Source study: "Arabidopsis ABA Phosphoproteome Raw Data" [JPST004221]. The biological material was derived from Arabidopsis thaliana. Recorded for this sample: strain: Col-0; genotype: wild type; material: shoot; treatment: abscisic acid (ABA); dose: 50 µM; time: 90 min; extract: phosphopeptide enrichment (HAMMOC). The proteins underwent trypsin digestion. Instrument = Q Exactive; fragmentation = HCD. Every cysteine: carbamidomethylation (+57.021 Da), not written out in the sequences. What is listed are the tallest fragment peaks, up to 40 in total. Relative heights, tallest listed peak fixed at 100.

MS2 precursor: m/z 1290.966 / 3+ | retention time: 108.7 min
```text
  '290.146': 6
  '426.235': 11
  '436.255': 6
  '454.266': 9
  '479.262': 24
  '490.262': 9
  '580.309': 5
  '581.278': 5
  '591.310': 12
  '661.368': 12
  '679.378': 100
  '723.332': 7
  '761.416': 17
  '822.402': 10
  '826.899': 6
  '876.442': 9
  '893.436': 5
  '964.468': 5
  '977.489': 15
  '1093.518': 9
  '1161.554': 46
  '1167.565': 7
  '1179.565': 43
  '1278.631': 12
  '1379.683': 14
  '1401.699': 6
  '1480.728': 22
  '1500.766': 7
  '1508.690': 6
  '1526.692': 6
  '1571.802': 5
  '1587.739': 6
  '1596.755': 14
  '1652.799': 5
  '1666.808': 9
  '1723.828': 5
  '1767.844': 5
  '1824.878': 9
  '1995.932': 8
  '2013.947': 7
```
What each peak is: 290.146 y2, 679.378 y5, 1401.699 y13, 1500.766 y14, 1596.755 b30(2+), 661.368 y5-H2O, 964.468 y18-H3PO4(2+), 1995.932 b18-NH3, 1587.739 b30-H2O(2+)
Leading candidate: MS(ph)VGLKVSAFLHPTLALS(ph)SRDVSLSSSSSSLYLDR (confidence 10%) / MS(ph)VGLKVSAFLHPTLALSS(ph)RDVSLSSSSSSLYLDR (confidence 10%) / MSVGLKVS(ph)AFLHPTLALS(ph)SRDVSLSSSSSSLYLDR (confidence 5%) / MSVGLKVS(ph)AFLHPTLALSS(ph)RDVSLSSSSSSLYLDR (confidence 5%) / something unlisted (confidence 70%)
The fragments leave the site open.